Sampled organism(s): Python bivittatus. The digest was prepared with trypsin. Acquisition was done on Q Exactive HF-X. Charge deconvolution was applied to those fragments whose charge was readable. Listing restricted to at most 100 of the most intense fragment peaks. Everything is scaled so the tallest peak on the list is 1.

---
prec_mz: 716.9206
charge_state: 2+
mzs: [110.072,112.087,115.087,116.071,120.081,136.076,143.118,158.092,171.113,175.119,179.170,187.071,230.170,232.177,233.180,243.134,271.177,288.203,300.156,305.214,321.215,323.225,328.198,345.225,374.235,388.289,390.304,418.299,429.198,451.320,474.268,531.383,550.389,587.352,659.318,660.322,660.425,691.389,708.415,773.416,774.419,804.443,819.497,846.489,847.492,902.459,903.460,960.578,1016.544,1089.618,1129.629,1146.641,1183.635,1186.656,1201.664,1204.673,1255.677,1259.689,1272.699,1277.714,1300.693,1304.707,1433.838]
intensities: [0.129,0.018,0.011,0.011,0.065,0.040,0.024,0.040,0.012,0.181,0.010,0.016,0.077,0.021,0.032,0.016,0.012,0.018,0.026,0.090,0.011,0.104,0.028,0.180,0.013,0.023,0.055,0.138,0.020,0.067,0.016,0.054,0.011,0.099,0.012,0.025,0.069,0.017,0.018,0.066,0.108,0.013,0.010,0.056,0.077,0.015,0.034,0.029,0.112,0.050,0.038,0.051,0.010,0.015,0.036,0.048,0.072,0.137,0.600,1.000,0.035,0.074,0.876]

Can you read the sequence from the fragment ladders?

The neutral mass calculated from the precursor m/z 716.9206 and charge 2+ is 1431.827 Da.

y series, reading in from the C-terminus, initial value water plus a proton (19.018):
y1 175.119: +156.101 = R
y2 288.203: +113.084 = L/I
y3 345.225: +57.022 = G
y4 474.268: +129.043 = E
y5 587.352: +113.084 = L/I
y? 773.416: +186.064 = a gap (could be W, or A + D, or E + G, in either order)
y? 902.459: +129.043 = E
Between the last y ion and the whole peptide (MH+): 530.37 = possibly L/I + L/I, after taking off the terminal +304.21

The b-ion series, read from the N-terminus, with a start of 1.007 (one proton):
b1 418.299: +417.292 = L/I with the terminal +304.21
b2 531.383: +113.084 = L/I
b3 660.425: +129.042 = E
b? 846.489: +186.064 = a gap (could be W, or A + D, or E + G, in either order)

So far the sequence reads (tmtpro)-LLE<186.064>LEGLR, with masses in place of the unread parts. Read L as L or I.

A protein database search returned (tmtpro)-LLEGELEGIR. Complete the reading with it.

- GE: calculated 186.064, observed 186.064
Peptide mass: 1431.826 Da (calculated).

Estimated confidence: very strong, 99%
Fragment assignments: 175.119: y1 +R; 288.203: y2 +I; 345.225: y3 +G; 474.268: y4 +E; 587.352: y5 +L; 773.416: y7 +GE; 902.459: y8 +E; 418.299: b1 +(tmtpro)-L; 531.383: b2 +L; 660.425: b3 +E; 846.489: b5 +GE; 158.092: y1-NH3; 271.177: y2-NH3; 328.198: y3-NH3; 390.304: a1; 112.087: Imm-R-NH3; 305.214: whole tag